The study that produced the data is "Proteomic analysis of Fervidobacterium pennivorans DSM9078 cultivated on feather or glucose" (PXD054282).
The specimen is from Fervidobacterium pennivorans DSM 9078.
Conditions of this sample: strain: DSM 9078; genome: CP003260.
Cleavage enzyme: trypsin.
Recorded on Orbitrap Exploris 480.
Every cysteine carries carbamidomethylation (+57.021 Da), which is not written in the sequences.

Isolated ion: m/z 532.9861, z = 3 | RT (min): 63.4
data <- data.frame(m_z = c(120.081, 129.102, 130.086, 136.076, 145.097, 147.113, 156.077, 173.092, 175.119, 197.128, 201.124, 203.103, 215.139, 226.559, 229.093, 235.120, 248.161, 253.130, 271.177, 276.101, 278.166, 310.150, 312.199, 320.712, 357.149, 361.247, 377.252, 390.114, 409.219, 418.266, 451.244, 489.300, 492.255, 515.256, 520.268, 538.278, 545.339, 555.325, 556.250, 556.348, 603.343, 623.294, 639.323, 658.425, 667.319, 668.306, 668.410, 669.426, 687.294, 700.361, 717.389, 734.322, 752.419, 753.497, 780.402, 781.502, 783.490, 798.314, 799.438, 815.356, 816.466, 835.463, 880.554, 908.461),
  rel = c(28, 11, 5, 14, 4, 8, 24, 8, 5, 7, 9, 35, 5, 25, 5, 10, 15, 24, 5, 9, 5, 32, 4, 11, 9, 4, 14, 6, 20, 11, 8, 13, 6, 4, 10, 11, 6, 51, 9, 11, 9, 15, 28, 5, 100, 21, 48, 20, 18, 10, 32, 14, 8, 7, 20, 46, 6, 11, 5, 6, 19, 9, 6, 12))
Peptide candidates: {"LGRIDILVNNAGITK": "99%"}
Mods: none
Calculated monoisotopic mass: 1595.9359 Da
Backbone bonds with an ion: 10 of 14
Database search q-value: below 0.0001
Source protein: Ketoreductase domain-containing protein (Ferpe_0886, H9UBV5)
Protein positions: 74-88
Taxon: Fervidobacterium pennivorans
Residues whose order the peaks leave open: L1-D5
Identified fragments: b(5) = 555.325; b(6) = 668.410; b(7) = 781.502; y(7) = 717.389; y(8) = 816.466; y(2) = 248.161; y(5) = 489.300; y(1)-H2O = 129.102; y(4) = 418.266; y(7)-NH3 = 700.361; y(6) = 603.343; NNAG internal = 357.149; y(4)-NH3²⁺ = 201.124; y(1) = 147.113; a(7) = 753.497; b(8) = 880.554; b(5)²⁺ = 278.166; y(8)-NH3 = 799.438; y(1)-NH3 = 130.086; y(3) = 361.247